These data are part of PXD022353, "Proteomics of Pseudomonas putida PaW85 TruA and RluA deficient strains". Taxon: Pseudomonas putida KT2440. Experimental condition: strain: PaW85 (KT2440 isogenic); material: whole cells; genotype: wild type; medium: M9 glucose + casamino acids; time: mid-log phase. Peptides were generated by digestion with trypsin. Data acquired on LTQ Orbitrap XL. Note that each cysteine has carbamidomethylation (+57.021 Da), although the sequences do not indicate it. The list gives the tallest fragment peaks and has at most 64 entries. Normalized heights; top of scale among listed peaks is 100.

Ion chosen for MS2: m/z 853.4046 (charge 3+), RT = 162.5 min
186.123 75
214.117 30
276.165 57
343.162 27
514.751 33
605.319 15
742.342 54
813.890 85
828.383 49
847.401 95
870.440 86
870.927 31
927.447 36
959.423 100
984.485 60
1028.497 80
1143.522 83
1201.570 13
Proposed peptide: ERNDELAMLETLDTGKSYSETR (highly likely)
Chemical formula: C105H172N30O42S
Bond coverage: 8 of 21
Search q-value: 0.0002
Fragment annotation:
186.123 75 int(GK)
214.117 30 unassigned
276.165 57 y2+
343.162 27 unassigned
514.751 33 y9++
605.319 15 unassigned
742.342 54 y6+
813.890 85 unassigned
828.383 49 b7+
847.401 95 parent-H2O+++
870.440 86 y7+
870.927 31 unassigned
927.447 36 y8+
959.423 100 b8+
984.485 60 unassigned
1028.497 80 y9+
1143.522 83 y10+
1201.570 13 unassigned